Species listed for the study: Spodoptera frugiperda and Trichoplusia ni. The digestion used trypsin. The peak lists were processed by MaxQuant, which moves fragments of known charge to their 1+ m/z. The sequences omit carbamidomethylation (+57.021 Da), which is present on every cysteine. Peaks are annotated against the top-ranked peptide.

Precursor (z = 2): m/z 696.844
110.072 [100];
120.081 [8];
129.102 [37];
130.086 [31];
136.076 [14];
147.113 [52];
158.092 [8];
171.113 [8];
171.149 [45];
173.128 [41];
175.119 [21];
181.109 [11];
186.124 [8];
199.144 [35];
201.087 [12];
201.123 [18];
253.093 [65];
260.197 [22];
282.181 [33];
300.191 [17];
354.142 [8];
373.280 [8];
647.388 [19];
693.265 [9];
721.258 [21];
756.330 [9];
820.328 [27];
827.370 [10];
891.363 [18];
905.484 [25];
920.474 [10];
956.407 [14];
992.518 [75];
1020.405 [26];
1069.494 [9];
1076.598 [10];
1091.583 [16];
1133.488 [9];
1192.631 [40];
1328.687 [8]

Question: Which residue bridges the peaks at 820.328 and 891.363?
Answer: The gap equals 71.035 and corresponds to alanine (A), which has a residue mass of 71.037.

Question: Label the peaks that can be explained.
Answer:
  147.113 y1 +K
  260.197 y2 +I
  373.280 y3 +L
  253.093 b2 +HD
  354.142 b3 +T
  721.258 b6 +M[+15.9949]GY
  820.328 b7 +V
  891.363 b8 +A
  1020.405 b9 +E
  1133.488 b10 +L
  129.102 y1-H2O
  130.086 y1-NH3
  1076.598 y10-CH4SO
  756.330 b7-CH4SO
  827.370 b8-CH4SO
  956.407 b9-CH4SO
  1069.494 b10-CH4SO
  693.265 a6
  171.113 int(VA)
  201.087 int(AE)
  110.072 immonium H
  136.076 immonium Y

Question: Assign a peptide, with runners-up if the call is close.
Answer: {"HDTM[+15.9949]GYVAELIK": "99%"}

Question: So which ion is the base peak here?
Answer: Peak at m/z 110.072, assigned immonium H: the immonium ion of histidine.

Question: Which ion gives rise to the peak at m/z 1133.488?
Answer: The ion b10 accounts for m/z 1133.488: the first 10 residues (HDTMGYVAEL), charge 1+.

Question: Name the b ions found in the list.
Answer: b2, b3, b6, b7, b8, b9 and b10.